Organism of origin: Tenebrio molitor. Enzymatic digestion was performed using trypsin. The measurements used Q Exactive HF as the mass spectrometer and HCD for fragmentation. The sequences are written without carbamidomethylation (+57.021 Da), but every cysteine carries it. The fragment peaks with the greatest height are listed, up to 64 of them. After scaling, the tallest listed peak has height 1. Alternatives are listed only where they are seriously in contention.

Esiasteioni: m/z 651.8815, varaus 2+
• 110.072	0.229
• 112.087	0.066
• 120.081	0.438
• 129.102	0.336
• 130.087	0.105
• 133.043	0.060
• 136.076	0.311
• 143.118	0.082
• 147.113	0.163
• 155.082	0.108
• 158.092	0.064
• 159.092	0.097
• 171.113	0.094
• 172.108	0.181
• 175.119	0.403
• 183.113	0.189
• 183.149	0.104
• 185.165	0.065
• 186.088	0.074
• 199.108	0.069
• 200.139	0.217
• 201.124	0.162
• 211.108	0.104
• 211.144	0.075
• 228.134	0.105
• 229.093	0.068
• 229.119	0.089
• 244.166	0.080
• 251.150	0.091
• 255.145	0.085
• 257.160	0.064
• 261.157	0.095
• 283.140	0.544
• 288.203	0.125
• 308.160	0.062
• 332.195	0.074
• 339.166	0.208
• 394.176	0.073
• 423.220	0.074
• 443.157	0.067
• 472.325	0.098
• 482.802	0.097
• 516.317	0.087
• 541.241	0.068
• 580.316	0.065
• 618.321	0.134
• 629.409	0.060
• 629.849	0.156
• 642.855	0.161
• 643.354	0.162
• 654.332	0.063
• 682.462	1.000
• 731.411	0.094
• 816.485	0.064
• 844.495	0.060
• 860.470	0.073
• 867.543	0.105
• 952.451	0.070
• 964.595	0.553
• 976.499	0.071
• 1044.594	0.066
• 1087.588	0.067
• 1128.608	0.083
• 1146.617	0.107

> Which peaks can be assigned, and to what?
m/z 175.119: y1
m/z 288.203: y2
m/z 472.325: y4
m/z 682.462: y6
m/z 867.543: y8
m/z 964.595: y9
m/z 482.802: y9^2+
m/z 211.108: b2
m/z 339.166: b3
m/z 158.092: y1-17
m/z 183.113: a2
m/z 283.140: internal-QPG
m/z 112.087: immonium R-17

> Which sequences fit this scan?
[-17.0265]-QVQPGQPIAILR
How sure: firm
Competing matches: none